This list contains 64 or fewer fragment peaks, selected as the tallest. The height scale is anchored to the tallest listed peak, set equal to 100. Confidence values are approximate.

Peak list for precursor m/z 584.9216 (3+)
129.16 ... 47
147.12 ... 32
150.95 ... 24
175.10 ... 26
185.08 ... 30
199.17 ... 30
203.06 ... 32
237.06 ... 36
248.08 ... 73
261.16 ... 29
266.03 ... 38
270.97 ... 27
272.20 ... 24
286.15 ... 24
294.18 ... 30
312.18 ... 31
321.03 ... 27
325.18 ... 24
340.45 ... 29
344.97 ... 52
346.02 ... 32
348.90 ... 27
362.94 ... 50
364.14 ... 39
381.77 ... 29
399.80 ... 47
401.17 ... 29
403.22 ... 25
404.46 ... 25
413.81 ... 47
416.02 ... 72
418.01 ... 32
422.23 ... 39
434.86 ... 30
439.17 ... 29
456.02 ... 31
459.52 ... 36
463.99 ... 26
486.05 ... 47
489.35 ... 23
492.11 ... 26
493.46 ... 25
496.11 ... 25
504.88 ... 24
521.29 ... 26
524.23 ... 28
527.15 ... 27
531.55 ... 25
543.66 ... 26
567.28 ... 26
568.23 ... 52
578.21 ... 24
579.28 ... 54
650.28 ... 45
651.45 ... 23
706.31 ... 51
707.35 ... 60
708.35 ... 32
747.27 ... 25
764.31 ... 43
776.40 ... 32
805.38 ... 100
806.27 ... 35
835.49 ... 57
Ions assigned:
805.38: b7
248.08: y2
707.35: b7-H3PO4
835.49: y8
579.28: y5
129.16: y1-H2O
650.28: y6
764.31: y7
237.06: b2
806.27: b7 isotope
418.01: y8(2+)
708.35: b7-H3PO4 isotope
147.12: y1
492.11: y4
403.22: b7(2+)
747.27: y7-NH3
651.45: y6 isotope
Possible peptides: {"VHS[+79.9663]GSEQLANASEDTK": "50%", "VHSGS[+79.9663]EQLANASEDTK": "50%"}

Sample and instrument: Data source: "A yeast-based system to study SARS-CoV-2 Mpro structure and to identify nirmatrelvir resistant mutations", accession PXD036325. The study's record names Saccharomyces cerevisiae and Caenorhabditis elegans. Recorded for this sample: strain: BY4741 pdr5 deletion; material: whole-cell lysate; medium: SC-Ura with 2% galactose; time: 6 h galactose induction. Spectra were acquired on Orbitrap Fusion Lumos. Low-resolution MS/MS; allow 0.5 m/z on fragment masses.